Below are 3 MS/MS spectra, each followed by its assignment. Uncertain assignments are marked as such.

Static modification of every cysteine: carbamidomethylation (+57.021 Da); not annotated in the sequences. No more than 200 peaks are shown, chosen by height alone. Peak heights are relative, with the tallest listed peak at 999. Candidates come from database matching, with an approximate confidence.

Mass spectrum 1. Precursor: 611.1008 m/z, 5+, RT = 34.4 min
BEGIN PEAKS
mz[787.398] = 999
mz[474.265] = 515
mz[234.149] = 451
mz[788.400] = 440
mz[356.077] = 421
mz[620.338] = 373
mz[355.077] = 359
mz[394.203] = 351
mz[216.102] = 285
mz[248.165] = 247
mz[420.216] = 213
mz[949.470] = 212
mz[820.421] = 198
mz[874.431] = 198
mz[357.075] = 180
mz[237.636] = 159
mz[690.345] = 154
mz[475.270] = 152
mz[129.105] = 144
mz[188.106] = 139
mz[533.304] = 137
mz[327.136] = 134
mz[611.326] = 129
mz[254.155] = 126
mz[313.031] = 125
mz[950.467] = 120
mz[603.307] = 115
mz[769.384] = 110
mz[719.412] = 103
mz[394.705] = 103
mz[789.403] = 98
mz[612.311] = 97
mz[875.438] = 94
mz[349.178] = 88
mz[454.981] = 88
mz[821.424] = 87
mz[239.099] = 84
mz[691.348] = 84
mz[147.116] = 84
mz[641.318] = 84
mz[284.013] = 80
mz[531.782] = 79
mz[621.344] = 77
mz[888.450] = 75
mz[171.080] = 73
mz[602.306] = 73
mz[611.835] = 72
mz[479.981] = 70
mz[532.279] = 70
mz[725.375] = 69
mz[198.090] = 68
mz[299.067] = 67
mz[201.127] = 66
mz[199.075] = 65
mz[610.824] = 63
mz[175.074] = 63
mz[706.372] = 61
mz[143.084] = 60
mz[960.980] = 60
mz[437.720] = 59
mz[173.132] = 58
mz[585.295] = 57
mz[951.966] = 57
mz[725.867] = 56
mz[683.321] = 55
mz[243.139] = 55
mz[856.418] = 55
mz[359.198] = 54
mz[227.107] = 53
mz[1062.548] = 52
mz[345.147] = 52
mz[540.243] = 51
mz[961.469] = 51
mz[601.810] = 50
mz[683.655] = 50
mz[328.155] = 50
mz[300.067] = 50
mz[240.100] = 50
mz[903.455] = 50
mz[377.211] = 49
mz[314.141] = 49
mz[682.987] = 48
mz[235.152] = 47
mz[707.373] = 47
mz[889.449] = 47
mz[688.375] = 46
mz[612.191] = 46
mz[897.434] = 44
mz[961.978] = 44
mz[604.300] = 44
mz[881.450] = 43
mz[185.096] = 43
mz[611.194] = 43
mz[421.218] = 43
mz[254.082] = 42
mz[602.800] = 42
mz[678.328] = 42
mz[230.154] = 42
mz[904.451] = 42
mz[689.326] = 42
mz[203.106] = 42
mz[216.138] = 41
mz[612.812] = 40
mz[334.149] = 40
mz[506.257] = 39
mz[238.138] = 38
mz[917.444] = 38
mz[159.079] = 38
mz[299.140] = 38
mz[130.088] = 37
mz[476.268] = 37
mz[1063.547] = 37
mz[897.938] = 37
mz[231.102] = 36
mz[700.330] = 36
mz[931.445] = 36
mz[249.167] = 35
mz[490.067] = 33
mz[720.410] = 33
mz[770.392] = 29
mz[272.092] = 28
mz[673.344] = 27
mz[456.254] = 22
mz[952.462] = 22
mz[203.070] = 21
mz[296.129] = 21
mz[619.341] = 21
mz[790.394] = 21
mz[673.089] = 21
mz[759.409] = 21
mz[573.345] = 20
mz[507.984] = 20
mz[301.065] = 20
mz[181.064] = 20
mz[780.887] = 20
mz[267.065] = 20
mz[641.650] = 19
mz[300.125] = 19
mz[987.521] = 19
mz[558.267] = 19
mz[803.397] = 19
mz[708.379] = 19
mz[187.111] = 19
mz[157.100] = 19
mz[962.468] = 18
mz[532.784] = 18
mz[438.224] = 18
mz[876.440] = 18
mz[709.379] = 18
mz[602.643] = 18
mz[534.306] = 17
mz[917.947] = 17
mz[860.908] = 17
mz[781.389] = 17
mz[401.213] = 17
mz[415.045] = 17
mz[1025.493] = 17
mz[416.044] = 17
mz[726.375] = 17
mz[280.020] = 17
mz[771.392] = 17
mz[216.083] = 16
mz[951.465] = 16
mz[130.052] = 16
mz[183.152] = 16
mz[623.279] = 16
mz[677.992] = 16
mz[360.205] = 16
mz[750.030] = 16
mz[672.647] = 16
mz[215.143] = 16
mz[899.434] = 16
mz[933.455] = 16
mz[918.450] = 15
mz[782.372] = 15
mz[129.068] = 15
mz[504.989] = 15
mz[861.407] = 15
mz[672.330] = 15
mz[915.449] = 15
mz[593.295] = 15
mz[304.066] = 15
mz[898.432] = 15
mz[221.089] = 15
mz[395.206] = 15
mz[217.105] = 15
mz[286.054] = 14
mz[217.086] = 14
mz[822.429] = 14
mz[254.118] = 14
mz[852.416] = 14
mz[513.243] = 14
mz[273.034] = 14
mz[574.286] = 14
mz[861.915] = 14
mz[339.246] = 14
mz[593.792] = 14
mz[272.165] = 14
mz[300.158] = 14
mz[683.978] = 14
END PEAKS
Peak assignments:
* 147.116 = y1
* 248.165 = y2
* 377.211 = y3
* 506.257 = y4
* 619.341 = y5
* 706.372 = y6
* 820.421 = y7
* 949.470 = y8
* 1062.548 = y9
* 531.782 = y9^2
* 129.105 = y1-H2O
* 130.088 = y1-NH3
* 230.154 = y2-H2O
* 359.198 = y3-H2O
* 803.397 = y7-NH3
* 931.445 = y8-H2O
* 601.810 = y11-H2O^2
* 249.167 = y2 iso1
* 360.205 = y3-H2O iso1
* 532.279 = y9^2 iso1
* 532.784 = y9^2 iso2
* 602.306 = y11-H2O^2 iso1
* 707.373 = y6 iso1
* 708.379 = y6 iso2
* 821.424 = y7 iso1
* 822.429 = y7 iso2
* 950.467 = y8 iso1
* 951.465 = y8 iso2
* 1063.547 = y9 iso1
Peptide candidates:
1. [Acetyl]-MQNLEIELQSQLSM[Oxidation]KASLENSLEETK | moderate, 75%
2. [Acetyl]-M[Oxidation]QNLEIELQSQLSMKASLENSLEETK | very low, 15%
The doubt is over which residue is modified.
Neutral mass: 3050.468 Da

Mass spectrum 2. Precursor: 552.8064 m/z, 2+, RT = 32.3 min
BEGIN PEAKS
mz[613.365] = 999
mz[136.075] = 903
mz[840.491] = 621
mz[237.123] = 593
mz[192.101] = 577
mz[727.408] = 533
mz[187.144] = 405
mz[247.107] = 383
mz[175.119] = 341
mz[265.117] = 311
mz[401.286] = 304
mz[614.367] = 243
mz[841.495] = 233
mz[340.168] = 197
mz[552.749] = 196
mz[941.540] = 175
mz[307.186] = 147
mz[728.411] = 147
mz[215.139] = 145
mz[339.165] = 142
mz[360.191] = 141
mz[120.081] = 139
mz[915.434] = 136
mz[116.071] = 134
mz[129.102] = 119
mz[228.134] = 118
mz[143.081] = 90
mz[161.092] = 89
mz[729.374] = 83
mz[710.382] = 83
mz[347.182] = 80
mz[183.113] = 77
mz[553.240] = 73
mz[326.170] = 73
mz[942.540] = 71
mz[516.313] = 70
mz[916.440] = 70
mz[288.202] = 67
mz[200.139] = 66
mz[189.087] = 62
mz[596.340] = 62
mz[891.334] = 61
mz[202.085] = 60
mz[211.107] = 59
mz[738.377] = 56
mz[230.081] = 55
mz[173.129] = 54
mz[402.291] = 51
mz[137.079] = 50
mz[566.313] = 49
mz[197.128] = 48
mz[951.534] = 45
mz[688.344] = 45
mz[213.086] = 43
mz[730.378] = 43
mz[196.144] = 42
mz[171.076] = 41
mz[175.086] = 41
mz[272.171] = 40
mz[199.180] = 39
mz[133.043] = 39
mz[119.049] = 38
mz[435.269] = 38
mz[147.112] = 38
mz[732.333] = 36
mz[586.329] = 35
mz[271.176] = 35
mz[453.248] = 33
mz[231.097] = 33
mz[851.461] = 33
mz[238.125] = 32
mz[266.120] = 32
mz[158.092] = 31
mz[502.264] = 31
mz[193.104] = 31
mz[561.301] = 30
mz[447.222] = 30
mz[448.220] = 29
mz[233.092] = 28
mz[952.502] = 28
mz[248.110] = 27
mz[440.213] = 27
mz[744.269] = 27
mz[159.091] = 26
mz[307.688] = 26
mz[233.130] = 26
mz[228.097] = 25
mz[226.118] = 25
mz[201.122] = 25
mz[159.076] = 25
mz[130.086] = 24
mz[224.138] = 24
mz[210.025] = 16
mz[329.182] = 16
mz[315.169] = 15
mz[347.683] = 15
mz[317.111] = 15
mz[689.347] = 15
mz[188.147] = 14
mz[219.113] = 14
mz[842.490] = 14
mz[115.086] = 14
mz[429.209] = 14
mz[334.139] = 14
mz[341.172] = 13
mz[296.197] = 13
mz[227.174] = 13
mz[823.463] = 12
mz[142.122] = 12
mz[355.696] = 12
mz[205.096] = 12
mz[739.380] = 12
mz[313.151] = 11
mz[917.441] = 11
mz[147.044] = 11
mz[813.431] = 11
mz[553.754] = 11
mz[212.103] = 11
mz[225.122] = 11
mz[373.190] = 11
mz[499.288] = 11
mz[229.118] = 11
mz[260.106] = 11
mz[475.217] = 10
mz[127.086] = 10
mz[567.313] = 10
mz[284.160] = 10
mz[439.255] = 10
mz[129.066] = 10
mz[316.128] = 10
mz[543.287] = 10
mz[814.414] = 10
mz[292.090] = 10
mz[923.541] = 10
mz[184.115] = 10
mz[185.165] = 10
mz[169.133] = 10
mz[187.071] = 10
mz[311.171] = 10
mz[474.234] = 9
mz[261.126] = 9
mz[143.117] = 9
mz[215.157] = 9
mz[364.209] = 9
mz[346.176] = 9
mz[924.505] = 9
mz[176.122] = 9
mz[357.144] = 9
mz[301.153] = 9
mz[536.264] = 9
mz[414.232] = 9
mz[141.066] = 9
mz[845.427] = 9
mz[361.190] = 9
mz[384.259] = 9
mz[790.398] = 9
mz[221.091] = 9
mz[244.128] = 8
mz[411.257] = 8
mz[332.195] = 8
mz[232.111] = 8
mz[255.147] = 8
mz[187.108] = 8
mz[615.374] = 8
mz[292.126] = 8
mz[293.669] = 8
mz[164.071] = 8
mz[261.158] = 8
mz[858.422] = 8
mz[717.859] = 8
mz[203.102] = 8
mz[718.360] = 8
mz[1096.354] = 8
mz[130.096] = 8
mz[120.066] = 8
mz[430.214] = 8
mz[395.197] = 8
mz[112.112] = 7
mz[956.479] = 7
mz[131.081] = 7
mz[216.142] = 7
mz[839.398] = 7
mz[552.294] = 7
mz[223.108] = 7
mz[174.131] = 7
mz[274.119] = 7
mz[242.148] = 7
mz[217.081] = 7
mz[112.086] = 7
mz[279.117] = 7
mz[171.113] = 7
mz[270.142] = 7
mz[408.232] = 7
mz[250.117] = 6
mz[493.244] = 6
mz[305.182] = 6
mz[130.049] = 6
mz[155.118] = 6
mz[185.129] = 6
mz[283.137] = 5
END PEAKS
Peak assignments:
* 175.119 = y1
* 288.202 = y2
* 401.286 = y3
* 516.313 = y4
* 613.365 = y5
* 307.186 = y5^2
* 727.408 = y6
* 364.209 = y6^2
* 840.491 = y7
* 941.540 = y8
* 265.117 = b2
* 158.092 = y1-NH3
* 271.176 = y2-NH3
* 384.259 = y3-NH3
* 499.288 = y4-NH3
* 596.340 = y5-NH3
* 710.382 = y6-NH3
* 355.696 = y6-NH3^2
* 823.463 = y7-NH3
* 924.505 = y8-NH3
* 247.107 = b2-H2O
* 360.191 = b3-H2O
* 474.234 = b4-H2O
* 475.217 = b4-NH3
* 237.123 = a2
* 187.144 = int(TL-CO)
* 197.128 = int(TL-H2O)
* 199.180 = int(LI-CO)
* 200.139 = int(LN-CO)
* 201.122 = int(DL-CO)
* 212.103 = int(NP)
* 213.086 = int(PD)
* 215.139 = int(TL)
* 227.174 = int(LI)
* 228.134 = int(LN)
* 229.118 = int(DL)
* 311.171 = int(TLN-H2O)
* 326.170 = int(PDL)
* 329.182 = int(TLN)
* 439.255 = int(PDLI)
* 440.213 = int(LNPD)
* 112.086 = imm(R-NH3)
* 136.075 = imm(Y)
* 137.079 = imm(Y) iso1
* 176.122 = y1 iso1
* 188.147 = int(TL-CO) iso1
* 216.142 = int(TL) iso1
* 238.125 = a2 iso1
* 248.110 = b2-H2O iso1
* 266.120 = b2 iso1
* 307.688 = y5^2 iso1
* 402.291 = y3 iso1
* 614.367 = y5 iso1
* 615.374 = y5 iso2
* 728.411 = y6 iso1
* 841.495 = y7 iso1
* 942.540 = y8 iso1
Peptide candidates:
1. YTLNPDLIR | very high, 99%
Monoisotopic mass: 1103.5975 Da | Precursor mass error: +0.7 ppm | Neutral mass: 1103.598 Da

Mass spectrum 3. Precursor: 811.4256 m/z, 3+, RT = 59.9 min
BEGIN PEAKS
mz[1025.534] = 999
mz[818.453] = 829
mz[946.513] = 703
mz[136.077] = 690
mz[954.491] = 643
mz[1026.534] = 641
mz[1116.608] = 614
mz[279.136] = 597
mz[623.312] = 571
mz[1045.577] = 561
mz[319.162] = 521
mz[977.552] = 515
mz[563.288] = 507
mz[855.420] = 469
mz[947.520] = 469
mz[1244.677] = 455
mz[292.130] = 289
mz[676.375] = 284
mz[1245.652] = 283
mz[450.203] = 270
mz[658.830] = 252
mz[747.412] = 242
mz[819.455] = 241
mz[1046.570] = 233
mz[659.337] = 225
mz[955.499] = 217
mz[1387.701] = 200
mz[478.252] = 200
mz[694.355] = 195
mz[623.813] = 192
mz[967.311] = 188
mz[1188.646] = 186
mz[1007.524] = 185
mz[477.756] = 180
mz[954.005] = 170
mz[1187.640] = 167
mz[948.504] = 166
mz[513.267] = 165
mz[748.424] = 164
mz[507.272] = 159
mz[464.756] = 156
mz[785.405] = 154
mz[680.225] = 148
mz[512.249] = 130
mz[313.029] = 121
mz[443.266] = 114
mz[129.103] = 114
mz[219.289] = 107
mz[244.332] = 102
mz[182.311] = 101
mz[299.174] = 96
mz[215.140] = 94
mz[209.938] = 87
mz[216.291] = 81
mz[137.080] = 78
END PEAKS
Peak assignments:
* 319.162 = y3
* 450.203 = y4
* 563.288 = y5
* 676.375 = y6
* 747.412 = y7
* 818.453 = y8
* 946.513 = y9
* 1045.577 = y10
* 1116.608 = y11
* 1187.640 = y12
* 1244.677 = y13
* 443.266 = b4
* 855.420 = b8
* 954.491 = b9
* 477.756 = b9^2
* 1025.534 = b10
* 513.267 = b10^2
* 623.312 = b12^2
* 658.830 = b13^2
* 1387.701 = b14
* 694.355 = b14^2
* 129.103 = y1-H2O
* 464.756 = y9-H2O^2
* 1007.524 = b10-H2O
* 292.130 = int(AYG)
* 299.174 = int(AVQ)
* 136.077 = imm(Y)
* 137.080 = imm(Y) iso1
* 623.813 = b12^2 iso1
* 659.337 = b13^2 iso1
* 819.455 = y8 iso1
* 947.520 = y9 iso1
* 955.499 = b9 iso1
* 1026.534 = b10 iso1
* 1188.646 = y12 iso1
Peptide candidates:
1. KSINPDEAVAYGAAVQAAILMGDK | very high, 99%
Monoisotopic mass: 2431.2417 Da | Precursor mass error: +5.4 ppm | Neutral mass: 2431.255 Da

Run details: Derived from Homo sapiens. Fragmentation technique: HCD.